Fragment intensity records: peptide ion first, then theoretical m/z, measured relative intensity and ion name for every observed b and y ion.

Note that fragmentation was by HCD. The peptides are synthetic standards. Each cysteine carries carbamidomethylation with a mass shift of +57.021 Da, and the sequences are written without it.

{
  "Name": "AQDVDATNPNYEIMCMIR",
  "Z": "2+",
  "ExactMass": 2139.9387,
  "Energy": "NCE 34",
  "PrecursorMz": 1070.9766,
  "msms": [[175.119, 0.63, "y1"], [200.103, 0.41, "b2"], [288.203, 0.25, "y2"], [315.130, 0.71, "b3"], [579.274, 0.28, "y4"], [823.399, 0.19, "y6"], [952.441, 0.11, "y7"], [1115.505, 0.16, "y8"], [1326.600, 1.00, "y10"], [1440.643, 0.20, "y11"]]
}

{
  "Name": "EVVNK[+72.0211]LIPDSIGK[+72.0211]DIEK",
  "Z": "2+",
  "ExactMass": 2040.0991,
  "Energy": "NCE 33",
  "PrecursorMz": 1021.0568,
  "msms": [[147.113, 0.02, "y1"], [229.118, 0.11, "b2"], [276.155, 0.02, "y2"], [328.187, 0.03, "b3"], [389.239, 0.02, "y3"], [442.230, 0.06, "b4"], [504.266, 0.08, "y4"], [642.346, 0.16, "b5"], [704.383, 0.03, "y5"], [755.430, 0.07, "b6"], [761.404, 0.16, "y6"], [868.514, 0.03, "b7"], [874.488, 0.04, "y7"], [961.520, 0.15, "y8"], [1076.547, 0.03, "y9"], [1173.600, 1.00, "y10"], [1286.684, 0.21, "y11"], [1399.768, 0.10, "y12"], [1599.884, 0.02, "y13"], [1713.927, 0.02, "y14"]]
}

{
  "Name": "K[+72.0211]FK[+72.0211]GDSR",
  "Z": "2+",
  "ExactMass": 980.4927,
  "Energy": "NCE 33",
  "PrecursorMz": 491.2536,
  "msms": [[175.119, 0.07, "y1"], [262.151, 0.94, "y2"], [303.168, 0.02, "b4 2+"], [317.661, 0.04, "y5 2+"], [348.192, 0.15, "b2"], [377.178, 0.04, "y3"], [391.196, 0.05, "y6 2+"], [434.199, 0.43, "y4"], [548.308, 0.16, "b3"], [605.329, 0.01, "b4"], [634.315, 1.00, "y5"], [720.356, 0.03, "b5"], [781.384, 0.69, "y6"]]
}

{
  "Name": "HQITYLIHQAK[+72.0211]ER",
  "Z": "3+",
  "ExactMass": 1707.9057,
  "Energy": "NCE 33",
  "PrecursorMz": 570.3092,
  "msms": [[175.119, 0.29, "y1"], [266.125, 0.51, "b2"], [304.162, 0.06, "y2"], [378.706, 0.03, "b6 2+"], [379.209, 0.23, "b3"], [420.720, 0.64, "y6 2+"], [477.262, 0.09, "y7 2+"], [480.257, 0.07, "b4"], [503.777, 0.08, "b8 2+"], [504.278, 0.25, "y3"], [533.804, 0.07, "y8 2+"], [567.806, 0.07, "b9 2+"], [575.315, 0.60, "y4"], [603.325, 0.04, "b10 2+"], [615.336, 0.13, "y9 2+"], [643.320, 0.30, "b5"], [665.859, 0.18, "y10 2+"], [703.373, 1.00, "y5"], [703.383, 1.00, "b11 2+"], [722.401, 0.13, "y11 2+"], [756.404, 0.47, "b6"], [786.431, 0.06, "y12 2+"], [840.432, 0.99, "y6"], [869.488, 0.22, "b7"], [953.516, 0.32, "y7"], [1066.600, 0.14, "y8"], [1229.664, 0.10, "y9"], [1330.711, 0.12, "y10"]]
}

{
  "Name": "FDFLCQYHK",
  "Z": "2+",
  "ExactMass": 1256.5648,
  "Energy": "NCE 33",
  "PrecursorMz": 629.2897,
  "msms": [[147.113, 0.18, "y1"], [263.103, 0.86, "b2"], [284.172, 0.43, "y2"], [368.166, 0.05, "y5 2+"], [410.171, 0.31, "b3"], [424.708, 0.09, "y6 2+"], [447.235, 0.22, "y3"], [498.242, 0.19, "y7 2+"], [523.255, 0.03, "b4"], [555.755, 0.07, "y8 2+"], [575.294, 0.13, "y4"], [683.286, 0.02, "b5"], [735.324, 1.00, "y5"], [811.344, 0.02, "b6"], [848.408, 0.61, "y6"], [995.477, 0.42, "y7"], [1110.504, 0.28, "y8"]]
}

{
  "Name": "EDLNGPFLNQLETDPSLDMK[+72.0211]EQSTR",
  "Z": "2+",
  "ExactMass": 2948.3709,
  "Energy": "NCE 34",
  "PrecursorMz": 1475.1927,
  "msms": [[175.119, 0.17, "y1"], [363.199, 0.11, "y3"], [491.257, 0.13, "y4"], [529.225, 0.05, "b5"], [620.300, 0.14, "y5"], [820.416, 0.11, "y6"], [951.456, 0.24, "y7"], [1066.483, 0.19, "y8"], [1363.652, 1.00, "y11"], [1478.679, 0.09, "y12"], [1579.727, 0.12, "y13"]]
}